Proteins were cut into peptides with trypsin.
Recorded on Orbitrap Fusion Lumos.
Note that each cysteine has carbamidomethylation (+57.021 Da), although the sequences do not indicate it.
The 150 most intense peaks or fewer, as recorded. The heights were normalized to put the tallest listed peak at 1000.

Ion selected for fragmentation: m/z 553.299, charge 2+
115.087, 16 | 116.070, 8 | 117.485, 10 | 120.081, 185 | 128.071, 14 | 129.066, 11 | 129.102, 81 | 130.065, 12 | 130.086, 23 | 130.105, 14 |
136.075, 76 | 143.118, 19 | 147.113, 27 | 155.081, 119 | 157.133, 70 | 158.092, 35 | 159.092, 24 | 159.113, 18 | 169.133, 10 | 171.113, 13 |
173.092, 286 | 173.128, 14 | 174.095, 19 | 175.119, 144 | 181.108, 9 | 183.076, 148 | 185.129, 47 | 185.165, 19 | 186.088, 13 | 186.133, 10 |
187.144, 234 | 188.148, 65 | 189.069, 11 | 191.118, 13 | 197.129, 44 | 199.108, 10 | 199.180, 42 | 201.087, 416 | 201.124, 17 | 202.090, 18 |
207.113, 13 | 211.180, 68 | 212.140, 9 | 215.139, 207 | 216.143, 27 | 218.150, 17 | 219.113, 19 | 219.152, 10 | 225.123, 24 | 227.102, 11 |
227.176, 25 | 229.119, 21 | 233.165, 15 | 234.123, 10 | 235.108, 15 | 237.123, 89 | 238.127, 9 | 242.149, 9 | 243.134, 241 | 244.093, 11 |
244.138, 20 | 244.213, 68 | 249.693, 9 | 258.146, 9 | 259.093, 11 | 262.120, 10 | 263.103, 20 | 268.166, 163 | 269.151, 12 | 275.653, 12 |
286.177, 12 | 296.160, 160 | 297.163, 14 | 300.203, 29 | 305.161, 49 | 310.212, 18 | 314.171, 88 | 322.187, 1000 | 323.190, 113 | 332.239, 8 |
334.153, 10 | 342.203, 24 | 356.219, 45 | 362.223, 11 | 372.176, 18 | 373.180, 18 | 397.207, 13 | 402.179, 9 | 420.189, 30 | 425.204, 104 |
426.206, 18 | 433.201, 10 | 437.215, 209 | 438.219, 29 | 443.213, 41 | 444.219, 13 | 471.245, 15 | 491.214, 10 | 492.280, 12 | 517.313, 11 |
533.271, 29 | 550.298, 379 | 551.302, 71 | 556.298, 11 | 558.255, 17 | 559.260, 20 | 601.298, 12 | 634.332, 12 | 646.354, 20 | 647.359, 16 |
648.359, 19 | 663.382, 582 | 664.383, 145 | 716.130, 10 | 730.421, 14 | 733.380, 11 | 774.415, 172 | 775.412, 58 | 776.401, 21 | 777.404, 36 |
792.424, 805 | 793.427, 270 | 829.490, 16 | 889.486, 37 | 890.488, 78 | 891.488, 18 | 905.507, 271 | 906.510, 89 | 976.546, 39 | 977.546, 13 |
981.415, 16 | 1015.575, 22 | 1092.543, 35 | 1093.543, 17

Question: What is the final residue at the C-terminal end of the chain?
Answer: It is arginine (R).

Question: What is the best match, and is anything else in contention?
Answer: EAIELLDFR (99%)

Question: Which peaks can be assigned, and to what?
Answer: immonium F at 120.081; internal-AI-28 at 157.133; y1-17 at 158.092; a2 at 173.092; a2 M+1 at 174.095; y1 at 175.119; b2-18 at 183.076; internal-AI at 185.129; internal-AI M+1 at 186.133; internal-LL-28 at 199.180; b2 at 201.087; internal-LD-28 at 201.124; b2 M+1 at 202.090; internal-IE-28 at 215.139; internal-IE-28 M+1 at 216.143; internal-IE-18 at 225.123; internal-LL at 227.176; internal-LD at 229.119; internal-DF-28 at 235.108; internal-IE at 243.134; internal-IE M+1 at 244.138; internal-DF at 263.103; y4^2+ at 275.653; a3 at 286.177; b3-18 at 296.160; b3-18 M+1 at 297.163; y2-17 at 305.161; b3 at 314.171; y2 at 322.187; y2 M+1 at 323.190; internal-LLD at 342.203; internal-IEL at 356.219; y3-17 at 420.189; b4-18 at 425.204; b4-18 M+1 at 426.206; y3 at 437.215; y3 M+1 at 438.219; b4 at 443.213; b4 M+1 at 444.219; internal-ELLD at 471.245; y4-17 at 533.271; y4 at 550.298; y4 M+1 at 551.302; b5 at 556.298; y5-17 at 646.354; y5-17 M+1 at 647.359; y5 at 663.382; y5 M+1 at 664.383; y6-18 at 774.415; y6-18 M+1 at 775.412; y6 at 792.424; y6 M+1 at 793.427; y7 at 905.507; y7 M+1 at 906.510; y8 at 976.546; y8 M+1 at 977.546

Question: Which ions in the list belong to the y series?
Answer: y1, y2, y3, y4, y5, y6, y7 and y8.

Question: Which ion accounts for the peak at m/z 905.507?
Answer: Identity of m/z 905.507: y7 - the last 7 residues (IELLDFR), charge 1+.

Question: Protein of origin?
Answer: phosphatidylinositol 3-kinase (EHI_006130, C4M2P7), residues 591 to 599.

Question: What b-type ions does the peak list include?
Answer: b2, b3, b4 and b5.